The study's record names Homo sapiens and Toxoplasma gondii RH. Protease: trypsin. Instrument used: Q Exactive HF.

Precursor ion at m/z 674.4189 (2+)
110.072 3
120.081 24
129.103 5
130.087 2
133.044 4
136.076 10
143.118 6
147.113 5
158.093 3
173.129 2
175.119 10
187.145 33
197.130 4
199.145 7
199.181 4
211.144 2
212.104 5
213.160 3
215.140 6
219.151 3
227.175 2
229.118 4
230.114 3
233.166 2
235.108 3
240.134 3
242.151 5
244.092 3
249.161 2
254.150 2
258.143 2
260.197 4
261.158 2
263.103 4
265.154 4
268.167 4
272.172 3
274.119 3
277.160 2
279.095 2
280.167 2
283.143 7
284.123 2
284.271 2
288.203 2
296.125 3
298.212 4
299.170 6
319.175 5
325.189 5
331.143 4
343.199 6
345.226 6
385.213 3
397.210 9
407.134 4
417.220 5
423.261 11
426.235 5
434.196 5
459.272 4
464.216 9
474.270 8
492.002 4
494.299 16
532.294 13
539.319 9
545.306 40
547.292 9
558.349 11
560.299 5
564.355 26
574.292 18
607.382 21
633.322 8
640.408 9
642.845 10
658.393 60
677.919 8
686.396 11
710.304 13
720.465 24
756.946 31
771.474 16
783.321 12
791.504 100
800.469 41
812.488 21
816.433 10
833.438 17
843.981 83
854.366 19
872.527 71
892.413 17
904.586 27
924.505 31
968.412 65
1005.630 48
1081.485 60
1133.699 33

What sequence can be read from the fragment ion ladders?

Taking the precursor at m/z 674.4189 with its charge of 2+, we get a neutral mass of 1346.823 Da.

With water plus a proton (19.018) as the starting point, the y ladder from the C-terminus reads:
y1 147.113: +128.095 = K
y2 260.197: +113.084 = L/I
y3 423.261: +163.064 = Y
y4 494.299: +71.038 = A
y5 607.382: +113.083 = L/I
y6 720.465: +113.083 = L/I
y7 791.504: +71.039 = A
y8 904.586: +113.082 = L/I
y9 1005.630: +101.044 = T
y10 1133.699: +128.069 = Q
MH+ minus the last y ion: 214.13 = possibly L/I + T

We read the b series from the N-terminus, starting from a proton (1.007):
b2 215.140: +214.133 = possibly L/I + T
b3 343.199: +128.059 = Q

Result: [gap 214.133]QTLALLAYLK, incomplete where a mass is shown. Leu and Ile weigh the same, so both are written L.

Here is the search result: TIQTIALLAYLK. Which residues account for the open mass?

TI weighs 214.132, for the gap of 214.133.
The peptide's calculated mass is 1346.817 Da.

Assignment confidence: 99%
Assigned peaks: 129.103 -> y1-H2O; 130.087 -> y1-NH3; 136.076 -> imm. Y; 147.113 -> y1; 187.145 -> a2; 197.130 -> b2-H2O; 215.140 -> b2; 260.197 -> y2; 298.212 -> int IAL; 325.189 -> b3-H2O; 343.199 -> b3; 423.261 -> y3; 426.235 -> b4-H2O; 494.299 -> y4; 539.319 -> b5-H2O; 558.349 -> y10-H2O++; 607.382 -> y5; 720.465 -> y6; 791.504 -> y7; 904.586 -> y8; 1005.630 -> y9; 1133.699 -> y10